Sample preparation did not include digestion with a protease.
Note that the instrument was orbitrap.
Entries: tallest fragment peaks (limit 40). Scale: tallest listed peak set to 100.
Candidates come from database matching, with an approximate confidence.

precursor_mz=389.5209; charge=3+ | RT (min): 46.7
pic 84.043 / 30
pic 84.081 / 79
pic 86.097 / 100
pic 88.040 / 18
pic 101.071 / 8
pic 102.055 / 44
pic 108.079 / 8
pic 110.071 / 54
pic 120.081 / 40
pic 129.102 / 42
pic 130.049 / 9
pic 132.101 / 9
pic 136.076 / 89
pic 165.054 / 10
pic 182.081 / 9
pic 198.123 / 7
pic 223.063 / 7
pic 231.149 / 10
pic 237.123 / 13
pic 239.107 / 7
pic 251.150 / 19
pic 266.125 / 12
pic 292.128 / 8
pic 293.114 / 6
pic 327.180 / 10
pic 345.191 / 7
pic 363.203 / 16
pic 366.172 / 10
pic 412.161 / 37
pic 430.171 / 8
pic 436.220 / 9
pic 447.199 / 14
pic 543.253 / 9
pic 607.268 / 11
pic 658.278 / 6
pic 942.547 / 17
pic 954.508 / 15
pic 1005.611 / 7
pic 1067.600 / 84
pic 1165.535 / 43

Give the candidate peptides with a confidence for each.
1. KSFEDIHQY (very high, 99%)

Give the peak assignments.
immonium K-17 (84.081) | immonium L/I (86.097) | immonium D (88.040) | immonium Q (101.071) | immonium E (102.055) | immonium H (110.071) | immonium F (120.081) | immonium Y (136.076) | y1 (182.081) | b2-18 (198.123) | y2-18 (292.128) | y2-17 (293.114) | b3-18 (345.191) | b3 (363.203) | y3-17 (430.171) | y3 (447.199) | y4-17 (543.253) | b5 (607.268) | y5-17 (658.278)

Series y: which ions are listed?
y1 and y3.

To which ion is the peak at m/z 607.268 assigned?
The peak at m/z 607.268 is assigned to b5, which represents the first 5 residues (KSFED), charge 1+.

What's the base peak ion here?
m/z 86.097 corresponds to immonium L/I, i.e. the immonium ion of leucine or isoleucine.

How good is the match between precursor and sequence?
We calculate m/z 389.5207, so the error is +0.4 ppm.